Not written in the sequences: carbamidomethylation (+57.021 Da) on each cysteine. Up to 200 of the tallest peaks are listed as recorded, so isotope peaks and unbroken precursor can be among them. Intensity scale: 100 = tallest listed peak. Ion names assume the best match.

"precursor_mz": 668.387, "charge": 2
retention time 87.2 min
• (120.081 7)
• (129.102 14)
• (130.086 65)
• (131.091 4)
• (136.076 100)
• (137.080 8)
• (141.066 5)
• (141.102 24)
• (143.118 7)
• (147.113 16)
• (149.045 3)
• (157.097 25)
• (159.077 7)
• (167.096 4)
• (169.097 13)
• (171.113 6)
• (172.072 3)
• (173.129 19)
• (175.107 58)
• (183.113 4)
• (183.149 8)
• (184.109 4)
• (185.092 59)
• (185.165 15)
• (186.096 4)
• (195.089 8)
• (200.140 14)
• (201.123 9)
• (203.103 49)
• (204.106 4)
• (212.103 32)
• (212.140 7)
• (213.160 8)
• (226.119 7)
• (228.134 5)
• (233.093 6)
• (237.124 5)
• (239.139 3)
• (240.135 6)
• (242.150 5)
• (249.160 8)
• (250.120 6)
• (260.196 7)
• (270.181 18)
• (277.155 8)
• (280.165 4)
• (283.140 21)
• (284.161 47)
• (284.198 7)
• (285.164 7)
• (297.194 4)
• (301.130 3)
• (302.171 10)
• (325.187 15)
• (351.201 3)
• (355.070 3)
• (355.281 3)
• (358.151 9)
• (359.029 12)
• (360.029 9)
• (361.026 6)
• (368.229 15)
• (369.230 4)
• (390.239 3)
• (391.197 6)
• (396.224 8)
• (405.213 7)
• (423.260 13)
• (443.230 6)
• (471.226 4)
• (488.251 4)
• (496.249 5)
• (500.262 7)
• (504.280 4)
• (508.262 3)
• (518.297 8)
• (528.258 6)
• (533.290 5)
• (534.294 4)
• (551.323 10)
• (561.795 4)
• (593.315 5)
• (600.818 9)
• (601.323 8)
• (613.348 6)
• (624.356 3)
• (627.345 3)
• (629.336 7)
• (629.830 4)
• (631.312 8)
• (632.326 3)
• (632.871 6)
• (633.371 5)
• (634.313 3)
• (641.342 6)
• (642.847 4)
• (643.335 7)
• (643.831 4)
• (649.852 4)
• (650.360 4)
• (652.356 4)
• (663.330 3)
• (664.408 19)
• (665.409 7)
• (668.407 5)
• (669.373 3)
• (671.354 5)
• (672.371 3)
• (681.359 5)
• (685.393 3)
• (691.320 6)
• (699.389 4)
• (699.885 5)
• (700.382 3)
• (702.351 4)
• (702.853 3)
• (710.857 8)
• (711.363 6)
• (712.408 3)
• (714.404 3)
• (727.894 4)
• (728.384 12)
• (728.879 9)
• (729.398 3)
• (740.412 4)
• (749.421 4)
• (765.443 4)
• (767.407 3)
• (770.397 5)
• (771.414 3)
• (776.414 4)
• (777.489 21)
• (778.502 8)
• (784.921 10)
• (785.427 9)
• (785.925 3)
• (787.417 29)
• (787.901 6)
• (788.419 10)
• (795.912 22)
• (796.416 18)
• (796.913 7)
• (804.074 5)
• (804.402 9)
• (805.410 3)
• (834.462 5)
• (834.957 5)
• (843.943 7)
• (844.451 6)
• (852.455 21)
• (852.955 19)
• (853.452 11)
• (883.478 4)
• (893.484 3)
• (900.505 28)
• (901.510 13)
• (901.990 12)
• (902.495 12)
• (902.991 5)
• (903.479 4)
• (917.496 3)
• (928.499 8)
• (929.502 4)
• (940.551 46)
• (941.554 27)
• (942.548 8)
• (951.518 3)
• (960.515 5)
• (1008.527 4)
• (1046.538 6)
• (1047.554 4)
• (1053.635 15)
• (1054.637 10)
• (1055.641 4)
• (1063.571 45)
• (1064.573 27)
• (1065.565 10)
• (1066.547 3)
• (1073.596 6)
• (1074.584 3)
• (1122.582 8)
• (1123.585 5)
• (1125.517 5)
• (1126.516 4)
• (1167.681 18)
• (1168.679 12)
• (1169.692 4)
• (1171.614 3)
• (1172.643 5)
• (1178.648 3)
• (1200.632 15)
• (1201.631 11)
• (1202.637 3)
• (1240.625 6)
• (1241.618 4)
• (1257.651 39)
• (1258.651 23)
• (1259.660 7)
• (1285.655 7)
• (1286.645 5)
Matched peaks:
mz,ion
147.113,y1
260.196,y2
423.260,y3
551.323,y4
664.408,y5
777.489,y6
940.551,y7
1053.635,y8
1167.681,y9
632.871,y10 2+
169.097,b2
283.140,b3
396.224,b4
672.371,b6
129.102,y1-H2O
130.086,y1-NH3
624.356,y10-NH3 2+
1172.643,b10-NH3
141.102,a2
368.229,a4
325.187,internal-PNI
390.239,internal-IYI
391.197,internal-NIY
405.213,internal-LQY
488.251,internal-PNIY
504.280,internal-NIYI
518.297,internal-YILQ
136.076,immonium Y
131.091,y1-NH3 isotope
137.080,immonium Y isotope
369.230,a4 isotope
633.371,y10 2+ isotope
665.409,y5 isotope
941.554,y7 isotope
1054.637,y8 isotope
1055.641,y8 2nd isotope
1168.679,y9 isotope
1169.692,y9 2nd isotope
Ranked matches:
- APNIYILQYLK, very strong, 99%
PTMs: none; Chemical formula: C65H102N14O16; Theoretical neutral mass: 1334.7598 Da; Matched intensity: 29%; Backbone bonds with an ion: 10 of 10; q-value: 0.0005; Cleavage: one end was not made by the enzyme; Residues whose order the peaks leave open: none

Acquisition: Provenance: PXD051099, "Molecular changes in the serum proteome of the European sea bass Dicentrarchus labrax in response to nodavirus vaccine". The sample was taken from Dicentrarchus labrax. The sample: material: blood serum. Enzymatic digestion was performed using trypsin. Note that the instrument was Orbitrap Exploris 480.